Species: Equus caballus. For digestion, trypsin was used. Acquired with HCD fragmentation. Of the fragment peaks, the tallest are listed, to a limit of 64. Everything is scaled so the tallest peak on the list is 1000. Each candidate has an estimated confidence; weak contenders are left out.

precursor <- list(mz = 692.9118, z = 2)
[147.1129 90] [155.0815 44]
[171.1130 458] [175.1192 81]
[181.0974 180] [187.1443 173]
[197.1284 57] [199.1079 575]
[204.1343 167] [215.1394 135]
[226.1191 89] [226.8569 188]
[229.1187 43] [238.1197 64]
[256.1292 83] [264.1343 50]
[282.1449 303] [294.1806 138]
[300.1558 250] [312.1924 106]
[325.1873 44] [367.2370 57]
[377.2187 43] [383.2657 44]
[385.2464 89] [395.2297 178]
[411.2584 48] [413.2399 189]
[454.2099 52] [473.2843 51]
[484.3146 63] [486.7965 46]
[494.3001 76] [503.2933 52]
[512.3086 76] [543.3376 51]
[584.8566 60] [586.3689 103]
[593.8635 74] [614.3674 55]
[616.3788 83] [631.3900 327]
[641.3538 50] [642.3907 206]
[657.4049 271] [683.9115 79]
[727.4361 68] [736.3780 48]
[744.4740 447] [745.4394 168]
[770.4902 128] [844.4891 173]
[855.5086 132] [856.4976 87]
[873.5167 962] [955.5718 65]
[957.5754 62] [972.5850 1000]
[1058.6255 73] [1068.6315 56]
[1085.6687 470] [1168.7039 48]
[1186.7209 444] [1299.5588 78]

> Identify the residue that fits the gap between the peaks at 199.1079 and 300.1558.
With a residue mass of 101.0477, threonine (T) matches the gap of 101.0479.

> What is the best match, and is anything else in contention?
TPTLVEIGRTLGK
Assignment confidence: 99%

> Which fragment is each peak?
{"y1": 147.1129, "a2": 171.1130, "b2-H2O": 181.0974, "internal TL-CO": 187.1443, "internal TL-H2O": 197.1284, "b2": 199.1079, "y2": 204.1343, "internal TL": 215.1394, "internal VE": 229.1187, "b3-H2O": 282.1449, "internal PTL-H2O": 294.1806, "b3": 300.1558, "internal PTL": 312.1924, "a4": 385.2464, "b4-H2O": 395.2297, "internal PTLV": 411.2584, "b4": 413.2399, "a5": 484.3146, "y9 2+": 486.7965, "b5-H2O": 494.3001, "b5": 512.3086, "y10 2+": 543.3376, "y11-H2O 2+": 584.8566, "y11 2+": 593.8635, "y6-NH3": 614.3674, "y6": 631.3900, "b6": 641.3538, "y12 2+": 642.3907, "precursor-H2O 2+": 683.9115, "y7": 744.4740, "y8-H2O": 855.5086, "y8-NH3": 856.4976, "y8": 873.5167, "y9": 972.5850, "y10": 1085.6687, "y11-H2O": 1168.7039, "y11": 1186.7209}